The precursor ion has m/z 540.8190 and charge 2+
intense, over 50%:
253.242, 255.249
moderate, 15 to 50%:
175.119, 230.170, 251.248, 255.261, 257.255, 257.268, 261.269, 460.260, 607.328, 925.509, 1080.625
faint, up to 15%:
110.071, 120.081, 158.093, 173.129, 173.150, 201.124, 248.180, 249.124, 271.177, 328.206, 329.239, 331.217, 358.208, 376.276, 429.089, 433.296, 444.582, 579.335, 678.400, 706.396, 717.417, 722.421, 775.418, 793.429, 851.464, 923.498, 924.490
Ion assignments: {"175.119": "y1 +R", "722.421": "y6", "460.260": "b2 +[TMT6plex]-ET", "607.328": "b3 +F", "706.396": "b4 +V", "793.429": "b5 +S", "158.093": "y1-17", "271.177": "y2-17", "358.208": "y3-17", "775.418": "b5-18", "331.217": "a1", "579.335": "a3", "678.400": "a4", "1080.625": "prec", "120.081": "imm F", "230.170": "intact tag"}
Sequence: [TMT6plex]-ETFVSLR
How sure: confident
Formula: C46[13C]4H82N11[15N]O14; Calculated monoisotopic mass: 1079.6178 Da; Error: +5.2 ppm; Matched intensity: 32%; Backbone bonds with an ion: 6 of 6; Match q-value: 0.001; Observed mass: 1079.623 Da; Order not fixed by the main ion series: none

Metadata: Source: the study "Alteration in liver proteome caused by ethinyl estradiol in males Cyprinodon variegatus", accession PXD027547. Sample species: Cyprinodon variegatus. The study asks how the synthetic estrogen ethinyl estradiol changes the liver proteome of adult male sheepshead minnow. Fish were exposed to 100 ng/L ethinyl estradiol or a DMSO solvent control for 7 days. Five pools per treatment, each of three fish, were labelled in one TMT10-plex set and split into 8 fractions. Sample conditions: run type: fraction series; material: liver; sex: male; TMT mix: 5 ethinyl estradiol 100 ng/L pools and 5 solvent control (DMSO) pools; time: 7 days exposure. Enzyme: trypsin. The experiment used LTQ Orbitrap Elite as its mass spectrometer.